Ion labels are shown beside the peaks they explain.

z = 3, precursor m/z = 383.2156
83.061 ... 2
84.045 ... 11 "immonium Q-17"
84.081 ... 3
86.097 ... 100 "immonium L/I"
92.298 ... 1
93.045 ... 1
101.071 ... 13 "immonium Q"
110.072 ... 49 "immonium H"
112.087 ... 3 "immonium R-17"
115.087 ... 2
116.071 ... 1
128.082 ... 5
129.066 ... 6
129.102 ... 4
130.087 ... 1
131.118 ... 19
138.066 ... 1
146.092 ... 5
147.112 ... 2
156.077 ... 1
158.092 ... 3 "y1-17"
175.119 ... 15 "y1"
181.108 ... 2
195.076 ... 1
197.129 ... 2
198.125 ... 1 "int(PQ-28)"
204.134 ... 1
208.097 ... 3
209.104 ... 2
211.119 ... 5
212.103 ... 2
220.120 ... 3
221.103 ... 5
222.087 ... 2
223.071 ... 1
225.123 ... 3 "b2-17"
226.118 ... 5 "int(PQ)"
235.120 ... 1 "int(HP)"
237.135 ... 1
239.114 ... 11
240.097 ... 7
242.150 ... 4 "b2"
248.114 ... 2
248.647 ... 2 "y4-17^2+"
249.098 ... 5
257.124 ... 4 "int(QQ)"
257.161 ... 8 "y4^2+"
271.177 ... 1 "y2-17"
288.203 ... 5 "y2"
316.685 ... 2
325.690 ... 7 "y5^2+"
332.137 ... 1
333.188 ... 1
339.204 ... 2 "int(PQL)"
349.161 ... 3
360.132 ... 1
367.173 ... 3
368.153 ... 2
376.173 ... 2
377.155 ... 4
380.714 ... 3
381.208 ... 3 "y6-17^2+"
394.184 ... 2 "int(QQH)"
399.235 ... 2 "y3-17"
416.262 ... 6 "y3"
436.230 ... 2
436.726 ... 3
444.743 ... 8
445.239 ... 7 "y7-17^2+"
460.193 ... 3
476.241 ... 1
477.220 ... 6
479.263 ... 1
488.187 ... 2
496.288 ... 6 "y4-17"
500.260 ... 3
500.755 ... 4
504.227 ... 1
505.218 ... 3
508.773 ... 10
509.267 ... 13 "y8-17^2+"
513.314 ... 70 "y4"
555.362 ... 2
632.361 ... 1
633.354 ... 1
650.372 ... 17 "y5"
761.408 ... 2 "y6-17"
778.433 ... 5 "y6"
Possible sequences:
#1 LQQQHPQLR (99%)
Modified residues: none | Molecular formula: C49H82N18O14 | Monoisotopic mass: 1146.6258 Da | Bond coverage: 7 of 8 | Measured neutral mass: 1146.625 Da

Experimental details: The digesting enzyme was trypsin. The spectra were recorded with HCD fragmentation.